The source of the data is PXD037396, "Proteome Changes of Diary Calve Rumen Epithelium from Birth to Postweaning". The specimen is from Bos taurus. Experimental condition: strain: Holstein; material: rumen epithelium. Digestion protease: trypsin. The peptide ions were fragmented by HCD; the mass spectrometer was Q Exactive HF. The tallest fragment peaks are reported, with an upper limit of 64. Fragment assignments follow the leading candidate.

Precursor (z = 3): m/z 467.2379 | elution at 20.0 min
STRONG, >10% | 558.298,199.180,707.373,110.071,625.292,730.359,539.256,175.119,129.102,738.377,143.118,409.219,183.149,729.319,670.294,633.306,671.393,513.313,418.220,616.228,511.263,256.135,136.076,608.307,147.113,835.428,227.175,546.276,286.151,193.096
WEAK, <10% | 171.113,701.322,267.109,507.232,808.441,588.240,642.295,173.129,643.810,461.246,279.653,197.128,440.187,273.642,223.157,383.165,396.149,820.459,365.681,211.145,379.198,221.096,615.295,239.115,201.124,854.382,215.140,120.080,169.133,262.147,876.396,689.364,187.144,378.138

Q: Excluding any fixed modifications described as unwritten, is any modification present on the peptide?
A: No modification to report.

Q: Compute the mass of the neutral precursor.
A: By the relation M = (m/z − 1.00728) × 3, M is 1398.692 Da.

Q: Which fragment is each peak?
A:
175.12 → y1 +R
461.25 → y4 +GQT
558.30 → y5 +P
279.65 → y5 2+
808.44 → y7 +HI
615.30 → y10 2+ +YEE
643.81 → y11 2+ +G
171.11 → b2 +LG
729.32 → b6
143.12 → a2
701.32 → a6
378.14 → internal EEH-H2O
396.15 → internal EEH
110.07 → Imm-H
136.08 → Imm-Y

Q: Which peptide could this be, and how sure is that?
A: {"LGYEEHIPGQTR": 0.99}
Another precursor seems to contribute: LIVTQTMK/2 at m/z 467.28, with y1 147.11, b2 227.18, y3 379.20, y5 608.31, y6 707.37, y7 820.46